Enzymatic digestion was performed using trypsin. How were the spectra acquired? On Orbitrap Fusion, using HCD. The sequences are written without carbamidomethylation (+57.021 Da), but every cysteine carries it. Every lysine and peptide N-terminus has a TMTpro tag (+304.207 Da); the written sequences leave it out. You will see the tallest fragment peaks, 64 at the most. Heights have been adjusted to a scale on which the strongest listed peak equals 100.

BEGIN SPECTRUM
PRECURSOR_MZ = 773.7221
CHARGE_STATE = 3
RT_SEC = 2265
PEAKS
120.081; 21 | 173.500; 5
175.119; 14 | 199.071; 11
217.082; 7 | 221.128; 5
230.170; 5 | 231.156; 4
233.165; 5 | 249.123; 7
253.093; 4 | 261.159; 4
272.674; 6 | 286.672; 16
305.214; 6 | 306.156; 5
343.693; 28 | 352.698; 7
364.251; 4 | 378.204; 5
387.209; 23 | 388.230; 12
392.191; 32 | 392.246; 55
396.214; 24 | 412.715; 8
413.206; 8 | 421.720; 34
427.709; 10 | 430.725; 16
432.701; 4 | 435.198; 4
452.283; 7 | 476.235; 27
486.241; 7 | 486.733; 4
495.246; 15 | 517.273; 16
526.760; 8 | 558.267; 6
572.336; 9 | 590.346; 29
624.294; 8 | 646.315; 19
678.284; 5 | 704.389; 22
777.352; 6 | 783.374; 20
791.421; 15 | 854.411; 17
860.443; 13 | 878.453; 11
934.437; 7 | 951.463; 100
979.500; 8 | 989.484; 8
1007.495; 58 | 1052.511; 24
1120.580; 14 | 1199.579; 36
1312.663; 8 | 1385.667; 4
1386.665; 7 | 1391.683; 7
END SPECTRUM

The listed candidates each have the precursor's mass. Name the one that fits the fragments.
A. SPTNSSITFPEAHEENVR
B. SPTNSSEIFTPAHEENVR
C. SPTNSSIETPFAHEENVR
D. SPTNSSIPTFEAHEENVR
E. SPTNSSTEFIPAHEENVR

The peptide is SPTNSSEIFTPAHEENVR (B). Matched b and y ions per candidate: 13 for A, 21 for B, 15 for C, 13 for D and 16 for E.

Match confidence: 99%
Peak identities: {"120.081": "immonium F", "175.119": "y1", "199.071": "internal SE-H2O", "217.082": "internal SE", "221.128": "internal FT-CO", "233.165": "internal IF-CO", "249.123": "internal FT", "261.159": "internal IF", "305.214": "tag ion", "306.156": "internal PAH", "364.251": "a1", "388.230": "y3", "392.191": "y6^2", "392.246": "b1", "427.709": "y7^2", "435.198": "internal PAHE", "476.235": "y8^2", "517.273": "y4", "526.760": "y9^2", "572.336": "b3-H2O", "590.346": "b3", "646.315": "y5", "678.284": "internal PAHEEN", "704.389": "b4", "783.374": "y6", "791.421": "b5", "854.411": "y7", "860.443": "b6-H2O", "878.453": "b6", "934.437": "y8-NH3", "951.463": "y8", "979.500": "a7", "989.484": "b7-H2O", "1007.495": "b7", "1052.511": "y9", "1120.580": "b8", "1199.579": "y10", "1312.663": "y11"}